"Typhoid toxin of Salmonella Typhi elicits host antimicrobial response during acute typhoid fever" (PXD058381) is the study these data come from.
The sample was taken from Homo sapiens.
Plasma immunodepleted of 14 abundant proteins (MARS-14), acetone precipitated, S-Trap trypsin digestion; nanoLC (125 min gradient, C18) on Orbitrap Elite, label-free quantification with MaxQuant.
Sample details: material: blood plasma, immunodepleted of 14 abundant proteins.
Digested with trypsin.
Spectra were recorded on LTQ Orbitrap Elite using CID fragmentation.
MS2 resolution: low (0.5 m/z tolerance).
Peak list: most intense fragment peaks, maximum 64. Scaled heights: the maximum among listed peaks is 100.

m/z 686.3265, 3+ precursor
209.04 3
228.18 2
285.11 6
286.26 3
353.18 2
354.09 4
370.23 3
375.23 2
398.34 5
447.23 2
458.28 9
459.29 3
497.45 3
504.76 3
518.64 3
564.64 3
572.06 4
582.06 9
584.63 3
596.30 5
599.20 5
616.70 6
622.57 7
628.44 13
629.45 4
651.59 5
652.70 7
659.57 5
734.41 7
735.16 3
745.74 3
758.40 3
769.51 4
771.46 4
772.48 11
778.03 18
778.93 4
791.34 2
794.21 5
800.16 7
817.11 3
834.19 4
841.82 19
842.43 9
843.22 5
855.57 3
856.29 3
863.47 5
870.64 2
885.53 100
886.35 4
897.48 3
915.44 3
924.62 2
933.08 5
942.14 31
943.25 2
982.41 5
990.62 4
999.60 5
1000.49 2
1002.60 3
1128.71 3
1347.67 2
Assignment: SSLSQSYLYIDWTDNHK
How sure: 0.99
Modified residues: none; Mass error: +1.9 ppm; Intensity explained: 49%; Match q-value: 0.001; Source protein: Complement C5 (C5, P01031); Location: 458-474; Protein's organism: Homo sapiens; Peptide ends: one end was not made by the enzyme; Order not shown by the fragments: Y7-I10, D11-D14, N15-K17
Annotated peaks:
375.23  b4
398.34  y3
458.28  y7(2+)
628.44  y15(3+)
734.41  y11(2+)
778.03  y12(2+)
841.82  y13(2+)
885.53  y14(2+)
897.48  y7-H2O
915.44  y7
942.14  y15(2+)